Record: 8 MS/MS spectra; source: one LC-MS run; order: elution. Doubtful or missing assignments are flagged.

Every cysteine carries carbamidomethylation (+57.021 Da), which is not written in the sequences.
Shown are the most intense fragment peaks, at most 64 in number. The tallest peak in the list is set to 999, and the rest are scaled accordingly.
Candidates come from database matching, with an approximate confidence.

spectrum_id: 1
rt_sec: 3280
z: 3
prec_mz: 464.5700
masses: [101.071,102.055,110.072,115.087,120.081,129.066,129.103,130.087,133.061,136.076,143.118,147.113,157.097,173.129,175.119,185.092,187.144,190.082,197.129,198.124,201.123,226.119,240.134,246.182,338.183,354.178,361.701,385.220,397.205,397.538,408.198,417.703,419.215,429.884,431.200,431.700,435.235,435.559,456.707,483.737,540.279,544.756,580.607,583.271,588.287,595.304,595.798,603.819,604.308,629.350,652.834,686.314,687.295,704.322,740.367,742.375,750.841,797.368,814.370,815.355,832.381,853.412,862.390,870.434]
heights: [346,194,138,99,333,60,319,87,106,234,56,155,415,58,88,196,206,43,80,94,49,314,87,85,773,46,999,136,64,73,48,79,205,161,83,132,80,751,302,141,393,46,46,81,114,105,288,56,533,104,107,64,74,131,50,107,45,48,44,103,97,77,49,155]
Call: SPQLQ[Deamidated]N[Deamidated]LRDYR 0.99
Chemical formula: C59H94N18O21
Theoretical neutral mass: 1390.6841 Da
Annotation: y_5 2+ = 361.701, y_2 = 338.183, y_10 3+ = 435.559, y_9 2+ = 604.308, a_2 = 157.097, y_8 2+ = 540.279, immonium Q = 101.071, int(PQ) = 226.119, y_9-NH3 2+ = 595.798, immonium Y = 136.076, y_6 2+ = 419.215, b_2 = 185.092, y_7 2+ = 483.737, int(N[Deamidated]LR) = 385.220, y_10 2+ = 652.834, y_9-H2O 2+ = 595.304, int(PQ-CO) = 198.124, y_1 = 175.119, int(PQLQ[Deamidated]N[Deamidated]) = 583.271

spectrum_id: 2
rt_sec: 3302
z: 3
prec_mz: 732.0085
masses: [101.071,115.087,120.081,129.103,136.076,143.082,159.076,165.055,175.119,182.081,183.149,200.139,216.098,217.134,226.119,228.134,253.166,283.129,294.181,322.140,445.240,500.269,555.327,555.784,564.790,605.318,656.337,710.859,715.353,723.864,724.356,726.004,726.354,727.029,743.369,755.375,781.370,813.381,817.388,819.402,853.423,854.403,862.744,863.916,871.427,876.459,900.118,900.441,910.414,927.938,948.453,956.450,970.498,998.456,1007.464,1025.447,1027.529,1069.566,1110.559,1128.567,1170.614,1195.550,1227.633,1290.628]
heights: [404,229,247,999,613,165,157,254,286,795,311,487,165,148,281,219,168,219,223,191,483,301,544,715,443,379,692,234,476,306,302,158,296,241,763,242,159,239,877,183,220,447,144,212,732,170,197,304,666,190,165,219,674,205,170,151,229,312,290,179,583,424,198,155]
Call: AKDYGSYAQGRIN[Deamidated]EATQGTY 0.65; else AKDYGSYAQ[Deamidated]GRINEATQGTY 0.20
Annotation under the best match: y_1 = 182.081, immonium Y = 136.076, b_2 = 200.139, immonium Q = 101.071, b_15 2+ = 813.381, b_18 2+ = 956.450, y_2 = 283.129, b_16 2+ = 863.916, b_19-NH3 2+ = 998.456, y_3-H2O = 322.140, b_17 2+ = 927.938, prec-H2O 3+ = 726.004

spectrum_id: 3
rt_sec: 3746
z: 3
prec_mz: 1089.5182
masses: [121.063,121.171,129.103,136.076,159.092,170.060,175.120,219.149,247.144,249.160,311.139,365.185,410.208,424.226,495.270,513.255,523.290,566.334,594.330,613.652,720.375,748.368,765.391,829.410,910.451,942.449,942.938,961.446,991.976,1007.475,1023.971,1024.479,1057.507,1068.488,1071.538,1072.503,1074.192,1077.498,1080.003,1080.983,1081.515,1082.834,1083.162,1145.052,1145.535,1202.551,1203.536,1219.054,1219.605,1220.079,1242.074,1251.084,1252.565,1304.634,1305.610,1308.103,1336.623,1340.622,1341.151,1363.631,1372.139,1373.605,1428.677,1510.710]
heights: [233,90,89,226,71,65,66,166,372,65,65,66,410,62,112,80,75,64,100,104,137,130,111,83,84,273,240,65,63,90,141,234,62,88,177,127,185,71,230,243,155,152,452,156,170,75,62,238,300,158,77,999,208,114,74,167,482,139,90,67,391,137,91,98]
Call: VFYLAGNPDIEYPETM[Oxidation]QQQQQQKSHGGR via the M+1 peak 0.90
Chemical formula: C141H213N41O47S
Theoretical neutral mass: 3264.5258 Da
Annotation: y_21 2+ = 1251.084, y_23 2+ = 1336.623, b_3 = 410.208, y_24 2+ = 1372.139, b_2 = 247.144, b_11 = 1219.605, y_16 2+ = 942.449, y_17 2+ isotope = 1024.479, y_18-NH3 2+ = 1080.003, immonium Y = 136.076, y_22 2+ = 1308.103, a_2 = 219.149, y_19 2+ = 1145.052, y_17 2+ = 1023.971, b_7-NH3 = 748.368, b_7 = 765.391, b_5 = 594.330, y_25 2+ = 1428.677, y_16-CH4SO 2+ = 910.451, y_14 2+ = 829.410, y_5 = 513.255, y_21-H2O 2+ = 1242.074, y_20 2+ = 1202.551, b_4 = 523.290, y_24-NH3 2+ = 1363.631, y_1 = 175.120, int(FY) = 311.139, a_5 = 566.334, y_17-CH4SO 2+ = 991.976, int(FYL) = 424.226

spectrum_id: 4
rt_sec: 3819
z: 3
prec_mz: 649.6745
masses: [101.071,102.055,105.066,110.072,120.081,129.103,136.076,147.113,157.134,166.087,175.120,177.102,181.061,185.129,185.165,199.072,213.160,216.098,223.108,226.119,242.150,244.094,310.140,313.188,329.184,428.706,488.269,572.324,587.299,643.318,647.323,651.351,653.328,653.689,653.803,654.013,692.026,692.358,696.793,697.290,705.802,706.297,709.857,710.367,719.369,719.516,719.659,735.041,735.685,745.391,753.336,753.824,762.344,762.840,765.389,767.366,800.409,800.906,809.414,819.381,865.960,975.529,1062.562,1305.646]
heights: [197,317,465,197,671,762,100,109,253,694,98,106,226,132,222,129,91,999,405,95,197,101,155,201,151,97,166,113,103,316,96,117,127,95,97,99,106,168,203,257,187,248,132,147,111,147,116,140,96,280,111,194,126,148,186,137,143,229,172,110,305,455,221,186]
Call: SQLQAIDQSPLNFDNKK via the M+1 peak 0.99
Chemical formula: C84H136N24O29
Theoretical neutral mass: 1944.9905 Da
Annotation: b_2 = 216.098, y_1-H2O = 129.103, immonium F = 120.081, y_8 = 975.529, y_15 2+ = 865.960, y_13 2+ = 745.391, y_14-NH3 2+ = 800.906, y_9 = 1062.562, int(LQA) = 313.188, immonium Q = 101.071, y_11 = 1305.646, y_6 = 765.389, y_14 2+ = 809.414, y_8 2+ = 488.269, b_3 = 329.184, y_14-H2O 2+ = 800.409, b_2-NH3 = 199.072, y_11 2+ = 653.328, y_5 = 651.351, y_1 = 147.113, y_10-NH3 2+ = 587.299

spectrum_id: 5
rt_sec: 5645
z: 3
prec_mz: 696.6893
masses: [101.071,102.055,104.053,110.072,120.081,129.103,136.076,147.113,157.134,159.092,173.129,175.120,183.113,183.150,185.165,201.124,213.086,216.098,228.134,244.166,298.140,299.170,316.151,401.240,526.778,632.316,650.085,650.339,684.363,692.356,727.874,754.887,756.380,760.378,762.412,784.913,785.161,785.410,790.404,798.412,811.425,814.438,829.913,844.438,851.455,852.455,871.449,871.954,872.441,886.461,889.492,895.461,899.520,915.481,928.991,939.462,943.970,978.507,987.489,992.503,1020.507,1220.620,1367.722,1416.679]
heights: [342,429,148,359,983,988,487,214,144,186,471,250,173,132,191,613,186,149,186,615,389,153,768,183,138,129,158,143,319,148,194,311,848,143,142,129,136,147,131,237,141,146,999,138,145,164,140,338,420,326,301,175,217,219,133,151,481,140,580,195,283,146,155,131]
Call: LSDLFGSFSIFSQREEPK via the M+1 peak 0.99
Chemical formula: C95H143N23O30
Theoretical neutral mass: 2086.0371 Da
Annotation: y_14 2+ = 829.913, y_1-H2O = 129.103, immonium F = 120.081, y_13 2+ = 756.380, b_3 = 316.151, y_2 = 244.166, b_2 = 201.124, y_17 2+ = 987.489, y_16 2+ = 943.970, a_2 = 173.129, immonium E = 102.055, b_3-H2O = 298.140, immonium Q = 101.071, y_15 2+ = 886.461, y_8 = 1020.507, y_1 = 147.113, y_12 2+ = 727.874, b_2-H2O = 183.113, int(SQ) = 216.098, y_10 = 1220.620

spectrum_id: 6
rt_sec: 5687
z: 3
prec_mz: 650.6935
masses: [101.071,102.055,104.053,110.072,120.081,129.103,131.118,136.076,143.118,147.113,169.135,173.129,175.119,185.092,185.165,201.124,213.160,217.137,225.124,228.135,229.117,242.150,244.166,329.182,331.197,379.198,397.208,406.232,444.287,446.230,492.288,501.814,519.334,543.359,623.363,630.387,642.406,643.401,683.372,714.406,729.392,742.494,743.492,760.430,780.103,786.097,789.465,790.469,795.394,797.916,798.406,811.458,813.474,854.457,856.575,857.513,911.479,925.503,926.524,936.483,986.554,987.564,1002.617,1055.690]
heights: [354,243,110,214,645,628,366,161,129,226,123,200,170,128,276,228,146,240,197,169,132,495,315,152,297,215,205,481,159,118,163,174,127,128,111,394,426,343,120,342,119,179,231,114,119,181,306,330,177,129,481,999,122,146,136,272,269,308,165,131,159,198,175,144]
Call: VLQNDIDLLNPPVELEK via the M+1 peak 0.99
Chemical formula: C87H145N21O29
Theoretical neutral mass: 1948.0517 Da
Annotation: y_7 = 811.458, y_1-H2O = 129.103, y_7 2+ = 406.232, b_7 = 798.406, immonium Q = 101.071, y_6 = 714.406, y_8 = 925.503, a_2 = 185.165, b_8 = 911.479, immonium E = 102.055, y_1 = 147.113, b_2 = 213.160, b_6 = 683.372

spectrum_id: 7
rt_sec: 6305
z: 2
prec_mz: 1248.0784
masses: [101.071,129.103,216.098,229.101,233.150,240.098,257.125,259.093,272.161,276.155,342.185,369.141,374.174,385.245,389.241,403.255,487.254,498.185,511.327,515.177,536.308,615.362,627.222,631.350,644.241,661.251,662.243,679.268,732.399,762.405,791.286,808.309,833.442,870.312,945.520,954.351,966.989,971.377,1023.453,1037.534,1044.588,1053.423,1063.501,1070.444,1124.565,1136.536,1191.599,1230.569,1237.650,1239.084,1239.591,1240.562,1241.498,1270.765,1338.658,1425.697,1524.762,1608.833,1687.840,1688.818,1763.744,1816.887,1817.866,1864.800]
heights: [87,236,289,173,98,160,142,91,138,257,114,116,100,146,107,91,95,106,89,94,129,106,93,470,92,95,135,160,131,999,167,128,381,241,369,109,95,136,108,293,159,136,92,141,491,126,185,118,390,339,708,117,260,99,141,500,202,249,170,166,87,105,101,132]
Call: QQEEENEGSNILSGFAPEFLKE 0.99
Chemical formula: C108H163N27O41
Theoretical neutral mass: 2494.1500 Da
Annotation: y_6 = 762.405, prec-H2O 2+ isotope = 1239.591, y_10 = 1124.565, y_11 = 1237.650, y_7 = 833.442, prec-H2O 2+ = 1239.084, y_9 = 1037.534, b_11-NH3 = 1241.498, y_2 = 276.155, y_15 = 1608.833, b_7-NH3 = 870.312, b_2-NH3 = 240.098, b_2 = 257.125, y_4 = 536.308, b_3-NH3 = 369.141, y_3 = 389.241, b_4-NH3 = 498.185, int(PEF) = 374.174, int(PEFL) = 487.254, b_5-NH3 = 627.222, int(EE) = 259.093, a_1 = 101.071

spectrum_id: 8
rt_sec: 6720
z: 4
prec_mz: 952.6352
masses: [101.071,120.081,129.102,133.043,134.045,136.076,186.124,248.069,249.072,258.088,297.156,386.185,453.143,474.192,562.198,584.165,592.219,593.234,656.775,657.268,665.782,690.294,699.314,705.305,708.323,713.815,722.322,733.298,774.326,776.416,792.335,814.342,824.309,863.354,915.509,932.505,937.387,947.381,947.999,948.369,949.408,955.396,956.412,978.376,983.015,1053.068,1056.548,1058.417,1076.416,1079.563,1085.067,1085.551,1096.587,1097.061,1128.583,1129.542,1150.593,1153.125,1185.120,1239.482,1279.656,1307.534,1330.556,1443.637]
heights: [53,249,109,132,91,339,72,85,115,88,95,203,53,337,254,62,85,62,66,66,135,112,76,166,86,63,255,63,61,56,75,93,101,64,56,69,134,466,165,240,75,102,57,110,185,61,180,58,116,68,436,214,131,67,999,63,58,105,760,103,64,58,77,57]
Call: SCICALSYPAQCFCVDITDFCYEPCKPSEDD 0.90
Chemical formula: C160H235N39O57S6
Theoretical neutral mass: 3806.5013 Da
Annotation: y_8 = 947.381, immonium Y = 136.076, y_8 2+ = 474.192, y_5 = 562.198, immonium F = 120.081, prec-NH3 4+ = 948.369, int(PCK) = 386.185, b_6 = 705.305, b_8-H2O = 937.387, immonium C(cam) = 133.043, y_9 = 1076.416, y_2 = 249.072, y_6 = 690.294, y_10 = 1239.482, b_8 = 955.396, int(PAQ) = 297.156, y_1 = 134.045, b_5 = 592.219, b_2 = 248.069, int(PCKPSE) = 699.314, b_7 = 792.335, b_7-H2O = 774.326, y_9-H2O = 1058.417, int(CYE) = 453.143, immonium Q = 101.071

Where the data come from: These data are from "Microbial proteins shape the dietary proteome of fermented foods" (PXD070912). Cleavage enzyme: trypsin. The spectra come from Orbitrap Exploris 480, and fragmentation was by HCD.